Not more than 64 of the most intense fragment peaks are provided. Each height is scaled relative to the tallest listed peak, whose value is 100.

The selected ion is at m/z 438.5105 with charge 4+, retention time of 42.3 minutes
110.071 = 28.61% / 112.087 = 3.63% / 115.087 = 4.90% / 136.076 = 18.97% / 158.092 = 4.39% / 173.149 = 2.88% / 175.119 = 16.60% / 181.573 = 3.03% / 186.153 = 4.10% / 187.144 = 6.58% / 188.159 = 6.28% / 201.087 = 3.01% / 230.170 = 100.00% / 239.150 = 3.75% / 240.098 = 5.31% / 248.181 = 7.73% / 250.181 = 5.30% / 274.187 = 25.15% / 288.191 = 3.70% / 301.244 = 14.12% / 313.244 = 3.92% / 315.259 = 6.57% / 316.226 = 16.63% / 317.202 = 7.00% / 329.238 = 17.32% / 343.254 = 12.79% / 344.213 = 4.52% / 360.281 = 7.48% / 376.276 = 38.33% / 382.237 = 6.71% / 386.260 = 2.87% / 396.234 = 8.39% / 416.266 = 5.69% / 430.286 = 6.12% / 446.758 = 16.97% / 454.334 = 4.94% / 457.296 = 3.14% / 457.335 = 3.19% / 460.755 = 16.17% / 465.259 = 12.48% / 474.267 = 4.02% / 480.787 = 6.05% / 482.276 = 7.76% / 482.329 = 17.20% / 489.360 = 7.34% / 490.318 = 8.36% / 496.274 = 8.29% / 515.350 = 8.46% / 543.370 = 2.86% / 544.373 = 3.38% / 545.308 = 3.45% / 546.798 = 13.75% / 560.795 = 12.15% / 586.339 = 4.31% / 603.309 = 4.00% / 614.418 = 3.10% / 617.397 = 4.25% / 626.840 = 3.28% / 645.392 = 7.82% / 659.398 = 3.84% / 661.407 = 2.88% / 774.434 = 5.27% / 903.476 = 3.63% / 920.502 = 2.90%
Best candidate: [+229.1629]-LRYEEAEVRK[+229.1629] (almost certain)
PTMs: a TMT 6/10/11-plex tag on the N-terminus and a TMT 6/10/11-plex tag on K10 | Chemical formula: C72[13C]8H133N19[15N]2O22 | Precursor mass error: -0.8 ppm | Bonds covered: 8 of 9 | Protein match: Ubiquitin carboxyl-terminal hydrolase 8 (Usp8, Q80U87) | Neutral mass: 1750.013 Da | Order not shown by the fragments: V8-R9
Explained peaks: {"cleaved tag": 230.17, "y1": 376.28, "imm(Y)": 136.08, "b2-NH3": 482.33, "y3^2+": 316.23, "b5^2+": 460.76, "b1": 343.25, "b7^2+": 560.80, "y2-NH3": 515.35, "b4^2+": 396.23, "b6^2+": 496.27, "b3-NH3": 645.39, "a1": 315.26, "y6^2+": 480.79, "y5^2+": 416.27, "b2^2+": 250.18, "b4-NH3": 774.43, "imm(R-NH3)": 112.09, "b5-NH3": 903.48, "y7^2+": 545.31, "y8^2+": 626.84, "y3-NH3": 614.42, "b5": 920.50}

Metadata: Sample organism: Mus musculus. The sample: strain: C57BL/6J background; material: hippocampus; time: postnatal day 20; extract: total proteome (phospho-enrichment flow-through), high-pH reversed-phase fraction; tmt mix: 5 control and 5 Ndr1/2 double knockout hippocampi; fraction: high-pH fraction 4. The digest was prepared with trypsin. The spectra come from Orbitrap Eclipse, and fragmentation was by HCD.